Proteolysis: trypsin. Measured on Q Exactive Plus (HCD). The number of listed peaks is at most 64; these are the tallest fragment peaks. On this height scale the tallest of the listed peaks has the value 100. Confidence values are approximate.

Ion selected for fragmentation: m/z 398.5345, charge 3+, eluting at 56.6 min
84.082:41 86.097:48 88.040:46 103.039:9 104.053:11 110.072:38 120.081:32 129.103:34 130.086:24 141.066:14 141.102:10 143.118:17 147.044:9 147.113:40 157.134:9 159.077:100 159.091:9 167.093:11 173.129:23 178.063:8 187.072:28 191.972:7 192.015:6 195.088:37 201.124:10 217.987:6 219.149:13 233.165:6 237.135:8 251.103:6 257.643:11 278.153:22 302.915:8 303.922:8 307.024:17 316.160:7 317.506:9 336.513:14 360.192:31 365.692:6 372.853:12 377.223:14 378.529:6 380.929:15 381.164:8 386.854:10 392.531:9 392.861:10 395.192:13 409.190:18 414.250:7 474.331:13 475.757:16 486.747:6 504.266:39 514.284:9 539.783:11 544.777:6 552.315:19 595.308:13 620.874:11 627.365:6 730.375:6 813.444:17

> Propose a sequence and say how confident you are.
1. DAGHWLHVMK (secure)

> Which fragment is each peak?
imm. K-17 at 84.082; imm. L/I at 86.097; a1 at 88.040; imm. M at 104.053; imm. H at 110.072; y1-18 at 129.103; y1-17 at 130.086; y1 at 147.113; a2 at 159.077; imm. W at 159.091; int. GH-28 at 167.093; b2 at 187.072; int. GH at 195.088; int. HV at 237.135; y4^2 at 257.643; y2 at 278.153; y7^3 at 317.506; y8^3 at 336.513; y3-17 at 360.192; y3 at 377.223; int. GHW at 381.164; precursor-18^3 at 392.531; precursor-17^3 at 392.861; b7^2 at 409.190; y7^2 at 475.757; y8^2 at 504.266; y4 at 514.284; y9^2 at 539.783; y5 at 627.365; y6 at 813.444